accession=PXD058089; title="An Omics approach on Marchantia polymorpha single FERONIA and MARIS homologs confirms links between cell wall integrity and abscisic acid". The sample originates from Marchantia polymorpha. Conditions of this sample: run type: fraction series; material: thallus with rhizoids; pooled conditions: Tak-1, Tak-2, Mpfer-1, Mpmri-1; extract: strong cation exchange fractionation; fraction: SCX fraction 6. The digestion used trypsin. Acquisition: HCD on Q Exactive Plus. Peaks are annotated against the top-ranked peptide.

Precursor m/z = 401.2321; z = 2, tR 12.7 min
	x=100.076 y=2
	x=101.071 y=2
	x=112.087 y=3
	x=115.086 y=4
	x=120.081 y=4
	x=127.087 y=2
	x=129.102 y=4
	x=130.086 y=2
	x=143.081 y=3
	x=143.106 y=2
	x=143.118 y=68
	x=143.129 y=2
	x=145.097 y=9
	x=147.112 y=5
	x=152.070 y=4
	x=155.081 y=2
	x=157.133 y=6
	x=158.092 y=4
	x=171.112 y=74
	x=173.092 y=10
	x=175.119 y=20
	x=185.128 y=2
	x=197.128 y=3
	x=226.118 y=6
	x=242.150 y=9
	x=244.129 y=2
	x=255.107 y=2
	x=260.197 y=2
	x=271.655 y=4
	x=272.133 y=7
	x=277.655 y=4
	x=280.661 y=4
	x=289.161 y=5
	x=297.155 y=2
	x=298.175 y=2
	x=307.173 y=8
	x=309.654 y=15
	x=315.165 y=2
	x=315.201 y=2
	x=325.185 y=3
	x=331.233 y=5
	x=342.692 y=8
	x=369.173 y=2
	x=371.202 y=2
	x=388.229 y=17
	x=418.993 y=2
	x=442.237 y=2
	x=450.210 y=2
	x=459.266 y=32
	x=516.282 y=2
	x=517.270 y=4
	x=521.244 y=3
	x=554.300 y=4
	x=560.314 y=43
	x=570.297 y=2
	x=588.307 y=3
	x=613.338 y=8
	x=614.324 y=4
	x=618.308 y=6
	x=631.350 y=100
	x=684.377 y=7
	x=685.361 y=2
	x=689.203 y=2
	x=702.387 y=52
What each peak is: 175.119: y1 | 289.161: y2 | 388.229: y3 | 459.266: y4 | 560.314: y5 | 280.661: y5++ | 631.350: y6 | 702.387: y7 | 171.112: b2 | 242.150: b3 | 158.092: y1-NH3 | 272.133: y2-NH3 | 371.202: y3-NH3 | 442.237: y4-NH3 | 271.655: y5-H2O++ | 613.338: y6-H2O | 614.324: y6-NH3 | 307.173: y6-H2O++ | 684.377: y7-H2O | 685.361: y7-NH3 | 342.692: y7-H2O++ | 325.185: b4-H2O | 143.118: a2 | 115.086: internal AA-CO | 143.081: internal AA | 145.097: internal AT-CO | 155.081: internal AT-H2O | 173.092: internal AT | 226.118: internal AAT-H2O | 244.129: internal AAT | 315.165: internal AATA | 112.087: Imm-R-NH3
Putative peptide: VAATAVNR
Reliability: 0.99
Precursor mass error: -1.0 ppm
Matched intensity: 83%
Bonds covered: 7 of 7
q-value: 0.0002
Source protein: Enoyl reductase (ER) domain-containing protein (AXG93_620s1240, A0A176VRH3)
Location: 54-61
Protein's organism: Marchantia polymorpha